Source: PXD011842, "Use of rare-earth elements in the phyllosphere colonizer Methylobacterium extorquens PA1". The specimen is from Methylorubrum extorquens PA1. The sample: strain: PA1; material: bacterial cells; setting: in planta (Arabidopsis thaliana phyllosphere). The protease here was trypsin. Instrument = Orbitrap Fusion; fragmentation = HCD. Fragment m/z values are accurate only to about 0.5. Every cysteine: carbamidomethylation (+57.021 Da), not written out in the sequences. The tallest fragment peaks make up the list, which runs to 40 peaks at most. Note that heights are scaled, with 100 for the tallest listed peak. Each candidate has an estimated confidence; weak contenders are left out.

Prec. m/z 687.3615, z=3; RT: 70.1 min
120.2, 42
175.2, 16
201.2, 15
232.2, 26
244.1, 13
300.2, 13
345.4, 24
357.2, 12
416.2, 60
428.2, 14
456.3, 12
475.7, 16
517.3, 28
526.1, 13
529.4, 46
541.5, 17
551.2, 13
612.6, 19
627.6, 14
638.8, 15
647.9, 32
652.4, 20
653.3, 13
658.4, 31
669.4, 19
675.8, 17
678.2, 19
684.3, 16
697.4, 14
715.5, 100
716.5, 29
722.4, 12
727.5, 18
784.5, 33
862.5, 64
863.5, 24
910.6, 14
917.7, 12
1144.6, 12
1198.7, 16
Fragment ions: y1 (175.2), y2 (232.2), y3 (345.4), y4 (416.2), y5 (529.4), y6 (658.4), y7 (715.5), y8 (862.5), y12^2 (638.8), b4 (428.2), b5 (541.5), b6 (612.6), b7 (727.5), b8 (784.5), b12 (1198.7), y7-H2O (697.4), b10-H2O^2 (475.7), immonium F (120.2), y7+i (716.5)
Top hit: KGEIIADGPSTEFGELALGR
Confidence in the match: secure
Mods: none | Monoisotopic mass: 2059.0586 Da | Explained intensity: 64% | Bonds covered: 13 of 19 | From protein: DNA-directed RNA polymerase subunit beta (rpoB, A9W8N8) | Position in protein: 786-805 | Species: Methylorubrum extorquens | Stretches of unproven order: K1-I4, P9-E12